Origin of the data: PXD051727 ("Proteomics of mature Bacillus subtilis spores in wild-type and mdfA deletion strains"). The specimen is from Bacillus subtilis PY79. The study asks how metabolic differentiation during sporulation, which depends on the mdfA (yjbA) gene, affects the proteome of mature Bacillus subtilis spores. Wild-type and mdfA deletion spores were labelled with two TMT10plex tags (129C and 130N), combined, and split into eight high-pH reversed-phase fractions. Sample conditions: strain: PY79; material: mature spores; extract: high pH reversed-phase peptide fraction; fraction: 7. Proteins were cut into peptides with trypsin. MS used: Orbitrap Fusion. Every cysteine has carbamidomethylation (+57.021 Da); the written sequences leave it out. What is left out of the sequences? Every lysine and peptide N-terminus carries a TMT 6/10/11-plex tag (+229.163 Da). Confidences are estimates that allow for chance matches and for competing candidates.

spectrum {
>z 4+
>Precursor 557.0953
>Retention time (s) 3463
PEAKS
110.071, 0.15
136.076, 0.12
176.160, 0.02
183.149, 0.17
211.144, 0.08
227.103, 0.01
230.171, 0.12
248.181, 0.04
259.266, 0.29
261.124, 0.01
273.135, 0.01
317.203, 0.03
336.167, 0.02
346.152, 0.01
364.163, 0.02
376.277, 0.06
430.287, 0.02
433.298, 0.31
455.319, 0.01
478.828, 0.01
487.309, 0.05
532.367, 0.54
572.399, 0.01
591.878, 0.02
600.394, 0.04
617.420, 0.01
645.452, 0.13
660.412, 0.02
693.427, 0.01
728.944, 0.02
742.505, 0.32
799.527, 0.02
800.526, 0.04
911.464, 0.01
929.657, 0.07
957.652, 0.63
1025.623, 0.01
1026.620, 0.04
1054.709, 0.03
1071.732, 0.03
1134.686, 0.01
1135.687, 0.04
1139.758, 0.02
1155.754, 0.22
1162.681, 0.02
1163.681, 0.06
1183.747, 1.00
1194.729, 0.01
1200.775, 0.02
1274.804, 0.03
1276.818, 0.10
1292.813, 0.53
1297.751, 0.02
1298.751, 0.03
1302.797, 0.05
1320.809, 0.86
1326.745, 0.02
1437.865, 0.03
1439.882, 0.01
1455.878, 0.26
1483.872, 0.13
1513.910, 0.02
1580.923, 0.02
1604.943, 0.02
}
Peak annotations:
1183.747 b7
1320.809 b8
957.652 b5
532.367 y3
1292.813 a8
742.505 y5
433.298 y2
1455.878 a9
1155.754 a7
183.149 internal PI-CO
110.071 immonium H
1483.872 b9
645.452 y4
230.171 cleaved tag
136.076 immonium Y
211.144 internal PI
929.657 a5
376.277 y1
487.309 b3
1302.797 b8-H2O
600.394 b4
317.203 b1
1054.709 b6
430.287 b2
364.163 internal PEH
1580.923 b10
455.319 internal KP
227.103 internal PE
572.399 a4
346.152 internal PEH-H2O
261.124 internal YP
Candidate: SIGIKPEHYPIVGK
Conf.: very high
Calculated mass: 2224.3552 Da
Matched intensity: 85%
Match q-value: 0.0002
Source protein: Flavohemoprotein (hmp, P49852)
Organism: Bacillus subtilis
Measured neutral mass: 2224.352 Da